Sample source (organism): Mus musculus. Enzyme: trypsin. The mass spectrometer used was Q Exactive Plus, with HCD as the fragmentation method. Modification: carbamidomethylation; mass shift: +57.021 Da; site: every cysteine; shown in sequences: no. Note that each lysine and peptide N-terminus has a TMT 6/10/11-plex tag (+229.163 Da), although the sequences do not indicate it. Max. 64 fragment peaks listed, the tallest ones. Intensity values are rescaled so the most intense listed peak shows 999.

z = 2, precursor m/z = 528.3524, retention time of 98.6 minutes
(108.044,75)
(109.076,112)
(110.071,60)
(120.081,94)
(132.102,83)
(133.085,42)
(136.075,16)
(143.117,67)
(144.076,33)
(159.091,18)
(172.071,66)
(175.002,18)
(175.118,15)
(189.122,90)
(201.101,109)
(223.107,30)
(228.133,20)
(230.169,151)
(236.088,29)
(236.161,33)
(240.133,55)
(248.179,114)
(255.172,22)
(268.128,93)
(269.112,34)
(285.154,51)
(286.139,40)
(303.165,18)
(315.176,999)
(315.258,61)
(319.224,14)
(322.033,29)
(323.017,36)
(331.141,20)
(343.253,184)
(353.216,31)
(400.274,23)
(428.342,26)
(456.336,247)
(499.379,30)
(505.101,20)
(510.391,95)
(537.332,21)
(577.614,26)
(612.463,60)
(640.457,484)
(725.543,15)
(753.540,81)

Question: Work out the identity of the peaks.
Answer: 132.10 is y1+, 189.12 is y2+, 303.17 is y3+, 343.25 is b1+, 456.34 is b2+, 640.46 is b4+, 753.54 is b5+, 285.15 is y3-H2O+, 286.14 is y3-NH3+, 315.26 is a1+, 428.34 is a2+, 499.38 is a3+, 612.46 is a4+, 725.54 is a5+, 230.17 is intact tag

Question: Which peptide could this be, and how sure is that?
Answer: LLALINGL, secure, 98%

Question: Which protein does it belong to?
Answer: DNA mismatch repair protein Msh6 (Msh6, P54276), residues 1351 to 1358.

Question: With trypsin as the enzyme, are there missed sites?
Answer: The peptide contains none.

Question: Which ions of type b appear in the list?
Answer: b1, b2, b4 and b5.

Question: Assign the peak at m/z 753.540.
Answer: What appears at m/z 753.540 is b5+, namely the first 5 residues (LLALI), charge 1+.